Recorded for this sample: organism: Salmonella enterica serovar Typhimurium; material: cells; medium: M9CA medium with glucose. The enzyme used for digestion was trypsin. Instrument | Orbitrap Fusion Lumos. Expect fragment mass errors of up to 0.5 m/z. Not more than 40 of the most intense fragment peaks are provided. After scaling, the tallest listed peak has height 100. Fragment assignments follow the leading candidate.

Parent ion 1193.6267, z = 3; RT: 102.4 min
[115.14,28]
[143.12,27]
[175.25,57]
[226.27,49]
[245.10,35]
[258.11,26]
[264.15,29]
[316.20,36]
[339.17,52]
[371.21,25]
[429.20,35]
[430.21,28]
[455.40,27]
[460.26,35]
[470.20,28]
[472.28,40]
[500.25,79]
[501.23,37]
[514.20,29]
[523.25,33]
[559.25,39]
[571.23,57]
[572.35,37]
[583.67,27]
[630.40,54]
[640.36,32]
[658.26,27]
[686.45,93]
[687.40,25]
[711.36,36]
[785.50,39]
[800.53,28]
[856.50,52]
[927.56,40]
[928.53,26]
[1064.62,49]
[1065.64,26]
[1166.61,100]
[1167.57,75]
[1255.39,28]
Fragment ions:
175.25 y(1)
264.15 a(2)
429.20 b(4)-NH3 or y(9)(2+)
500.25 b(5)-NH3
571.23 b(6)-NH3
658.26 b(7)-NH3
686.45 y(7)
687.40 y(7) M+1
785.50 y(8)
856.50 y(9)
927.56 y(10)
928.53 y(10) M+1
1064.62 y(11)
1065.64 y(11) M+1
Peptide call: QYGPAASAVILPQLTSQNVTFDNVHAAVGAGVQVR (toss-up, 60%)
Measured neutral mass: 3577.858 Da